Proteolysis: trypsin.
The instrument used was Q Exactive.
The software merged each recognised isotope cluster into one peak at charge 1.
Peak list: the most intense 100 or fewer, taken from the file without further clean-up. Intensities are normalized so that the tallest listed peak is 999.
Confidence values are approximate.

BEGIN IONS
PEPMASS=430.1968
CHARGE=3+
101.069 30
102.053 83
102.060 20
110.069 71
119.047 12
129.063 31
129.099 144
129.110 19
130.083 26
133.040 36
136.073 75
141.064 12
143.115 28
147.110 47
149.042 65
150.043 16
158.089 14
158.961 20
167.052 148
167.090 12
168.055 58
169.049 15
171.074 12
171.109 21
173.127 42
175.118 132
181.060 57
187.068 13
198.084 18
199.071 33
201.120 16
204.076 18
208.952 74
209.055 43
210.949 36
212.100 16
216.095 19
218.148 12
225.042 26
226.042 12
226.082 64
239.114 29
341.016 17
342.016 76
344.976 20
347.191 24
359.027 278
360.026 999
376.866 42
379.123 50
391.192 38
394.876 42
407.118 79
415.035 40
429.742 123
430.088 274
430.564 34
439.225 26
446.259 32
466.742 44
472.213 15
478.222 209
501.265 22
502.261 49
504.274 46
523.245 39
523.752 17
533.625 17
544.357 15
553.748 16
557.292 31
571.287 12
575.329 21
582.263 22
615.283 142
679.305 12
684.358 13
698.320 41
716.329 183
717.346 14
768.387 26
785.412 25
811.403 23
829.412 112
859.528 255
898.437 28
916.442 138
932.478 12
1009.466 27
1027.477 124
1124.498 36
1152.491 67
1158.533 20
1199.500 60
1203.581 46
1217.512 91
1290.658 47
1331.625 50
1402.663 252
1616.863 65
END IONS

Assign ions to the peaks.
102.05 = a1; 110.07 = immonium H; 158.09 = y1-NH3; 175.12 = y1; 216.10 = a2; 226.08 = b2-H2O; 391.19 = y3; 439.23 = internal SLTH; 478.22 = y4; 523.25 = y9²⁺; 615.28 = y5; 698.32 = y6-H2O; 716.33 = y6; 811.40 = y7-H2O; 829.41 = y7; 898.44 = y8-H2O; 916.44 = y8; 1027.48 = y9-H2O

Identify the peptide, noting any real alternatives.
ENESLTHSTDR (confidence 0.99)

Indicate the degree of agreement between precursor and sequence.
Computed m/z 430.1970, giving -0.4 ppm error.